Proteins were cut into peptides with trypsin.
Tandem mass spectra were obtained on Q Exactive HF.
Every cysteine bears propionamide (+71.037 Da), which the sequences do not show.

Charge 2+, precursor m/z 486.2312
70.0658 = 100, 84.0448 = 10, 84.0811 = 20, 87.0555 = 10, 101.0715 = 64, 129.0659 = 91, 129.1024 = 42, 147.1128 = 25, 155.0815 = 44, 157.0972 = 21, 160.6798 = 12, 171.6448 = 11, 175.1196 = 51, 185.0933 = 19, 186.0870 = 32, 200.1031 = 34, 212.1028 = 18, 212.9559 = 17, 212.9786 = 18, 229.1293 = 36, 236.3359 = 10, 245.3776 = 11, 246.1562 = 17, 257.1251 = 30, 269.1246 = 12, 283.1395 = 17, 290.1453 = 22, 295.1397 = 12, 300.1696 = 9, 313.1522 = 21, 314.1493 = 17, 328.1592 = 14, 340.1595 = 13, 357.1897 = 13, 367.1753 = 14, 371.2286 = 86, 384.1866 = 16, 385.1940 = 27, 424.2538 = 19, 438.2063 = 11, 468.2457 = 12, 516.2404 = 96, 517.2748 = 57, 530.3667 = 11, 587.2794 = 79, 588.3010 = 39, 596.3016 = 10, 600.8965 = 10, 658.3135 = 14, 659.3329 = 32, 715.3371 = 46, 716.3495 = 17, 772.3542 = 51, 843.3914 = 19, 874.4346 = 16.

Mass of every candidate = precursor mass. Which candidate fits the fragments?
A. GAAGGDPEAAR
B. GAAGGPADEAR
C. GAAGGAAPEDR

C, GAAGGAAPEDR.

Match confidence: 99%
Annotation: 70.0658 Imm-P | 516.2404 y4 | 129.0659 b2 | 587.2794 y5 | 101.0715 a2 | 772.3542 y8 | 175.1196 y1 | 715.3371 y7 | 229.1293 a4 | 200.1031 b3 | 186.0870 internal AGG | 257.1251 b4 | 290.1453 y2 | 843.3914 y9 | 314.1493 b5 | 658.3135 y6 | 367.1753 b6-H2O | 438.2063 b7-H2O | 84.0448 Imm-E-H2O